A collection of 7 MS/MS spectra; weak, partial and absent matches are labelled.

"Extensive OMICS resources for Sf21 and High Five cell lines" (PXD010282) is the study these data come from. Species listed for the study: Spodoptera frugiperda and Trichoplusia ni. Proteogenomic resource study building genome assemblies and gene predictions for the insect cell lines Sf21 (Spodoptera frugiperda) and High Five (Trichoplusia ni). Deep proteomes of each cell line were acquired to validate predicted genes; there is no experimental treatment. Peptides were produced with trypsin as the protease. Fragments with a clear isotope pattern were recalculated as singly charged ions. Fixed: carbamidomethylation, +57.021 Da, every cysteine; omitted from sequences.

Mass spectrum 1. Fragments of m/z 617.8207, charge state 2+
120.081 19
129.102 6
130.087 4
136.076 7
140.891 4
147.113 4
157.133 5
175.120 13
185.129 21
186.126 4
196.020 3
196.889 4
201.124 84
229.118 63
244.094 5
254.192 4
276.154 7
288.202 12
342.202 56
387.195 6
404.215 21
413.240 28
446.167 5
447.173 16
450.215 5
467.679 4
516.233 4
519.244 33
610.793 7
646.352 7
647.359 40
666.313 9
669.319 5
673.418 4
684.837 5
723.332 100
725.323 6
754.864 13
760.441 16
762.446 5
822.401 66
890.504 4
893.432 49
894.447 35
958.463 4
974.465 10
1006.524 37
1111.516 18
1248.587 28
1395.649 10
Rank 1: DIIAVGFN(+0.98)QEK, probability 99%
Assignments:
y1: 147.113
y2: 276.154
y3: 404.215
y4: 519.244
y5: 666.313
y6: 723.332
y7: 822.401
y8: 893.432
y9: 1006.524
b2: 229.118
b3: 342.202
b4: 413.240
y1-H2O: 129.102
y1-NH3: 130.087
a2: 201.124
internal IA-CO: 157.133
internal IA: 185.129
internal N(+0.98)Q: 244.094
immonium F: 120.081

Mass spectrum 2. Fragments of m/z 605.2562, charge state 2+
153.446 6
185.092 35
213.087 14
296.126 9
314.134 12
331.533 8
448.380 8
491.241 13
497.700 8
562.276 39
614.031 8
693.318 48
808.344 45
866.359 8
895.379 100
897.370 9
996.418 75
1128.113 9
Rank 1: DPTSDMAMNAR with an M+1 precursor, probability 99%
Assignments:
y4: 491.241
y5: 562.276
y6: 693.318
y7: 808.344
y8: 895.379
y9: 996.418
b2: 213.087
b3: 314.134
b3-H2O: 296.126
a2: 185.092

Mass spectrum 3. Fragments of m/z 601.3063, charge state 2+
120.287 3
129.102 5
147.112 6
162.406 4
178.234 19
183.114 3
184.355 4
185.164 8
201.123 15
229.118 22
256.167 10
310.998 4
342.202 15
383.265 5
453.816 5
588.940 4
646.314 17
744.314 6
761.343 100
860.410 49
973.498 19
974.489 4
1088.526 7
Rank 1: LDLVN(+0.98)NDIER, probability 95%
Assignments:
y5: 646.314
y6: 761.343
y7: 860.410
y8: 973.498
y9: 1088.526
b2: 229.118
b3: 342.202
y6-NH3: 744.314
a2: 201.123

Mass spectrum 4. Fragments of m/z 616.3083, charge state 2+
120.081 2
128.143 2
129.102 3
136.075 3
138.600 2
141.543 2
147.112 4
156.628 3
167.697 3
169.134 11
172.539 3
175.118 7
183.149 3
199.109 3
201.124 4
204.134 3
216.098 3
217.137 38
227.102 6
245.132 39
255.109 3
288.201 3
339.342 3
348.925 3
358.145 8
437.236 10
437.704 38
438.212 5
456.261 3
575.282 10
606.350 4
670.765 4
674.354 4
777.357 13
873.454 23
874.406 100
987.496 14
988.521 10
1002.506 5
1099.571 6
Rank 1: IMLPW(+15.99)DQQGK, probability 75%; else another sequence or form, probability 25%
Assignments:
y1: 147.112
y2: 204.134
y5: 575.282
y6: 777.357
y7: 874.406
y7^2: 437.704
y8: 987.496
b2: 245.132
y1-H2O: 129.102
a2: 217.137

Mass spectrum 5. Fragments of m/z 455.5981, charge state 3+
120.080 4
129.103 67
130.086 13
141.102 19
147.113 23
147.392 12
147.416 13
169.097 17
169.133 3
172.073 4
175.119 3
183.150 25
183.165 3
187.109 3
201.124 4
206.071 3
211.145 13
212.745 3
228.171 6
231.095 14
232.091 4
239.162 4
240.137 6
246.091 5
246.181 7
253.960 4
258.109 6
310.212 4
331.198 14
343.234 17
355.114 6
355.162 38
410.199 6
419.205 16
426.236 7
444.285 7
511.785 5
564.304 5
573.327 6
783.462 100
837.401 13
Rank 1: PAADVKPIETPVK, probability 99%
Assignments:
y1: 147.113
y2: 246.181
y3: 343.234
y4: 444.285
y5: 573.327
y7: 783.462
b2: 169.097
b3: 240.137
b4: 355.162
b10^2: 511.785
y1-H2O: 129.103
y1-NH3: 130.086
y2-H2O: 228.171
a2: 141.102
internal PI-CO: 183.150
internal PI: 211.145
internal AAD: 258.109

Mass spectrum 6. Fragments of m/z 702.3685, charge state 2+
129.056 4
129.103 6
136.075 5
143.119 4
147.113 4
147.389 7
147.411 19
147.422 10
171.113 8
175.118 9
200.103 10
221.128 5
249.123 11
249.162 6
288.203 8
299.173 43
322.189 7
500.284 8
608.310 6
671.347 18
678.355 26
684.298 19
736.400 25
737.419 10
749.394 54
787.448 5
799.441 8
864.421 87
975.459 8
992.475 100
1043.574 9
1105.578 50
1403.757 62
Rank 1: VAQIQN(+0.98)AGLGEFR, probability 99%
Assignments:
y1: 175.118
y2: 322.189
y6: 678.355
y7: 749.394
y8: 864.421
y9: 992.475
y10: 1105.578
b2: 171.113
b3: 299.173
y9-NH3: 975.459
y11-H2O^2: 608.310
a2: 143.119
internal AQ: 200.103

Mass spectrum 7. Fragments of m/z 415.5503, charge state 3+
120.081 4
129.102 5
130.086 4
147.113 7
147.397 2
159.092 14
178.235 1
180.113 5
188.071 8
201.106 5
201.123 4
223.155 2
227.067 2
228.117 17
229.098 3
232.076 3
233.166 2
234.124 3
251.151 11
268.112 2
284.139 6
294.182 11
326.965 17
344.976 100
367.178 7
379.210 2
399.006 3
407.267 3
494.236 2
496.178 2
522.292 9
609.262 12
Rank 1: LHQDDLDIFK with an M+1 precursor, probability 99%
Assignments:
y1: 147.113
y2: 294.182
y3: 407.267
y4: 522.292
b2: 251.151
b3: 379.210
b4: 494.236
b5: 609.262
y1-H2O: 129.102
y1-NH3: 130.086
a2: 223.155
internal HQDD: 496.178
immonium F: 120.081